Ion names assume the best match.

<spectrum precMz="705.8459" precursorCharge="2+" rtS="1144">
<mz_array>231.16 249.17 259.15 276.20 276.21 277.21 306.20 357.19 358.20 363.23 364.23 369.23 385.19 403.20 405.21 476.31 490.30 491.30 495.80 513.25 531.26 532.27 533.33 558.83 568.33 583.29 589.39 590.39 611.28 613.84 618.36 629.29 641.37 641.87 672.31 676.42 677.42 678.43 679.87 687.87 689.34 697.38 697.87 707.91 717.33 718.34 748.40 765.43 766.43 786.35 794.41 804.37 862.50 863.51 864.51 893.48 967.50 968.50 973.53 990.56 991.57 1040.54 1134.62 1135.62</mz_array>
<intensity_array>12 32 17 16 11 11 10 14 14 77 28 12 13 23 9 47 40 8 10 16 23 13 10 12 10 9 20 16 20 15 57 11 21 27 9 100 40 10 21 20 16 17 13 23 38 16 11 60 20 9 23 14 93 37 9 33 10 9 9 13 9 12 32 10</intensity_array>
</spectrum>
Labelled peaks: y2 276.20 | y3 363.23 | y4 476.31 | y5 589.39 | y6 676.42 | y7 862.50 | y8 990.56 | y8++ 495.80 | y10 1134.62 | y11++ 641.37 | y8-NH3 973.53 | b4-H2O 403.20 | b5-H2O 531.26 | b6-H2O 717.33 | b7-H2O 804.37 | a2 249.17 | a3 306.20 | a7 794.41 | b2-H2O or y2-NH3 259.15 | y6 isotope 677.42 | y7 isotope 863.51 | y8 isotope 991.57
Assignment: EFGSQWSLISEK
Estimated confidence: high, 99%
Modified residues: none | Precursor error: -3.9 ppm | Share of listed intensity explained: 50% | Bond coverage: 9 of 11 | Organism: Saccharomyces cerevisiae

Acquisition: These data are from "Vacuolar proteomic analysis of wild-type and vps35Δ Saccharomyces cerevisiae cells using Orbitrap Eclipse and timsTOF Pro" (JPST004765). organism=Saccharomyces cerevisiae. Recorded for this sample: strain: BY4741; material: isolated vacuoles; genotype: vps35 deletion; time: stationary phase. The digest was prepared with trypsin. MS2 resolution: low (0.5 m/z tolerance).